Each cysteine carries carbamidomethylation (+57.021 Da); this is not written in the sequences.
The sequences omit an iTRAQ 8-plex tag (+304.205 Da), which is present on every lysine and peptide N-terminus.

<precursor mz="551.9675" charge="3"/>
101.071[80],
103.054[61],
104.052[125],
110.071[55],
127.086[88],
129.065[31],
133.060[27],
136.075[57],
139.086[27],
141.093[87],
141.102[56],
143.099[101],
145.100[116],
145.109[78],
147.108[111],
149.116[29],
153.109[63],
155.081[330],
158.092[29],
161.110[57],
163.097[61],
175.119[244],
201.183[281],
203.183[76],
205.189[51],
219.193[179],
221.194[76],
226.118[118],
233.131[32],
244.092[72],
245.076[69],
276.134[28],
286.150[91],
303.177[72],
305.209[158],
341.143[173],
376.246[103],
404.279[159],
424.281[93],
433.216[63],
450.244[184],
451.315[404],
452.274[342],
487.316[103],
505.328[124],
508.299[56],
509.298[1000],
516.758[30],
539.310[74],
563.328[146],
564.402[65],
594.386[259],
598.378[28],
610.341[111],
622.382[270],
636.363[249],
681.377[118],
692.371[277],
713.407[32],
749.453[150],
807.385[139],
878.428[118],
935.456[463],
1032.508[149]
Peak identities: 509.298 -> b2, 935.456 -> y8, 155.081 -> internal PG, 692.371 -> y5, 622.382 -> b3, 594.386 -> a3, 175.119 -> y1, 450.244 -> y3, 341.143 -> internal PGAD, 1032.508 -> y9, 563.328 -> y4, 878.428 -> y7, 226.118 -> internal PGA, 424.281 -> a1, 286.150 -> y2-17, 127.086 -> internal PG-28, 101.071 -> Q immonium, 244.092 -> internal GAD, 303.177 -> y2, 245.076 -> internal DE, 433.216 -> y3-17, 129.065 -> internal GA, 516.758 -> y9^2, 158.092 -> y1-17, 276.134 -> internal FQ
Assignment: FGLPGADELFQR
P(correct): 0.99
Modified residues: only the fixed ones; Elemental formula: C69[13C]7H116N19[15N]O21; Precursor mass error: -1.4 ppm; Bond coverage: 9 of 11; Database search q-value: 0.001; Source protein: Clathrin heavy chain (PCOR1329_LOCUS22680, A0ABN9RQ16); Protein positions: 373-384; Observed mass: 1652.881 Da; Order taken from the database: F1-G2, A6-D7

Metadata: Sample from Prorocentrum donghaiense. Sample conditions: material: cells; medium: K medium in filtered seawater (30 psu); itraq mix: 19, 22, 25 and 28 °C, two biological replicates each. For digestion, trypsin was used. The instrument was Q Exactive, and the fragmentation method was HCD.